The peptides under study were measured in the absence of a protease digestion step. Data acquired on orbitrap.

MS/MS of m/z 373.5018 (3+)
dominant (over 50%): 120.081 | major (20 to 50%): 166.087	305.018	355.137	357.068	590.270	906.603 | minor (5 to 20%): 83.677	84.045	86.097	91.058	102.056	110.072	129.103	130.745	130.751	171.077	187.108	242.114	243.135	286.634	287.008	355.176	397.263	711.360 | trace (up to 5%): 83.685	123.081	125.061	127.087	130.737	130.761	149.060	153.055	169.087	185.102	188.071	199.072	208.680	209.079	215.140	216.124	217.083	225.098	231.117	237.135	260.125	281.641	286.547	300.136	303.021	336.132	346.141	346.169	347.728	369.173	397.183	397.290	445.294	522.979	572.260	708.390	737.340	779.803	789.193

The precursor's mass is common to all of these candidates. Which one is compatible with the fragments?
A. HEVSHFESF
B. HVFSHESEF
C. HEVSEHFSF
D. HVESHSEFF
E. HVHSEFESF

E

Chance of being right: 0.99
Annotation: y(1) at 166.087 | b(2) at 237.135 | b(4)^2+ at 231.117 | b(5) at 590.270 | b(6) at 737.340 | b(6)^2+ at 369.173 | b(5)-18 at 572.260 | b(5)-18^2+ at 286.634 | E-18 immonium at 84.045 | E immonium at 102.056 | H immonium at 110.072 | F immonium at 120.081